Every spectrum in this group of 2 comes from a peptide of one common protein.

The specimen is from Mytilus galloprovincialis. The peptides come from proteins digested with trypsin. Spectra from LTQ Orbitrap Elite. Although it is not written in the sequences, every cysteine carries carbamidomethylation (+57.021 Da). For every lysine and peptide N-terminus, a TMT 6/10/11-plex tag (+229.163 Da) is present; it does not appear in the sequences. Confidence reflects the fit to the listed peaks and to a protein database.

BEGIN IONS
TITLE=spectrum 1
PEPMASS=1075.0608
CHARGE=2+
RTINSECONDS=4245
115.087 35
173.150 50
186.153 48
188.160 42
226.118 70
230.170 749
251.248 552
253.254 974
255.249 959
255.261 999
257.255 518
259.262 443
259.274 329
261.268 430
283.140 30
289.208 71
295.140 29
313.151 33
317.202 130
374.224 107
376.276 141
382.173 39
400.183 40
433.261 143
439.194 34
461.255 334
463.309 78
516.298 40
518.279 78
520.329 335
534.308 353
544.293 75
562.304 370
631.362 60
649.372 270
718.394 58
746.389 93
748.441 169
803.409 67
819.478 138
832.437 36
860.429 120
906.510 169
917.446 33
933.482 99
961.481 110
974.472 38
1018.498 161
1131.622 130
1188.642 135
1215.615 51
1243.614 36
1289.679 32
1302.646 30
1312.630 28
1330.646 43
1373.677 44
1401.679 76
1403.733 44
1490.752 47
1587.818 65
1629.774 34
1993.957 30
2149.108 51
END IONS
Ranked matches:
  SGSTPSGGTGPQSAVEGSK: 99%
Labelled peaks: cleaved tag 230.170; b4 562.304; a4 534.308; y3 520.329; b3 461.255; y4 649.372; y7 906.510; y5 748.441; b10 1018.498; a3 433.261; y1 376.276; y6 819.478; y10 1188.642; b1 317.202; y9 1131.622; b8 860.429; b9 961.481; b2 374.224; a9 933.482; b6 746.389; y2 463.309; b14 1401.679; b4-H2O 544.293; a1 289.208; b7 803.409; y15 1587.818; y4-H2O 631.362; a6 718.394; p 2149.108; a12 1215.615; y14 1490.752; a14 1373.677; y13 1403.733; b13 1330.646; int. PSGGT 400.183; a8 832.437; b12 1243.614; int. PQS 313.151; y11 1289.679; a13 1302.646; int. GPQ 283.140; int. PQS-H2O 295.140; b13-H2O 1312.630

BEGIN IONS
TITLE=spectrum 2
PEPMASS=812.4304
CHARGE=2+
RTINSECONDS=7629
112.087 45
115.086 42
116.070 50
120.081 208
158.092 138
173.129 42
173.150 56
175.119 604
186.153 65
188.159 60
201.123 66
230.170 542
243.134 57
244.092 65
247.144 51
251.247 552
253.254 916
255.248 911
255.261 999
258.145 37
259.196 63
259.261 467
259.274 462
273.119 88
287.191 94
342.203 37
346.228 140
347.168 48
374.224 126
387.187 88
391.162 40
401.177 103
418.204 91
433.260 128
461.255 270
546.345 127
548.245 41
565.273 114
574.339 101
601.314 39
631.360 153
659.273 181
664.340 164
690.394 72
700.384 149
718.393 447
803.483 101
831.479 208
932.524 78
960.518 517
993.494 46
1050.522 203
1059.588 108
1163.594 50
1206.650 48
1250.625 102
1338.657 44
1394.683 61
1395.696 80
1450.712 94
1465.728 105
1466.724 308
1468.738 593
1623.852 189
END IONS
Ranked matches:
  GSSIGSLEVFAGDR: 99%
Labelled peaks: y1 175.119; cleaved tag 230.170; b8 960.518; b6 718.393; b3 461.255; immonium F 120.081; b7 831.479; y10 1050.522; p 1623.852; y6 664.340; b5 631.360; b6-H2O 700.384; a2 346.228; y1-NH3 158.092; a3 433.260; a4 546.345; b2 374.224; y5 565.273; b9 1059.588; y4-NH3 401.177; y12 1250.625; a7 803.483; b4 574.339; b1 287.191; y4 418.204; int. GSLE 387.187; y2-NH3 273.119; a8 932.524; a6 690.394; int. AGD 244.092; a1 259.196; y11 1163.594; y3 347.168; b10 1206.650; y9 993.494; immonium R-NH3 112.087; y5-NH3 548.245; int. FAGD 391.162; int. LEV 342.203; int. SIG 258.145

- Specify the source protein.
  Uncharacterized protein (MGAL_10B013252, A0A8B6GPB5).

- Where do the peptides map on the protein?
  SGSTPSGGTGPQSAVEGSK (185-203), GSSIGSLEVFAGDR (962-975).

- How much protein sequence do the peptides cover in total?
  Sequence coverage: 33/1041 residues, 3%.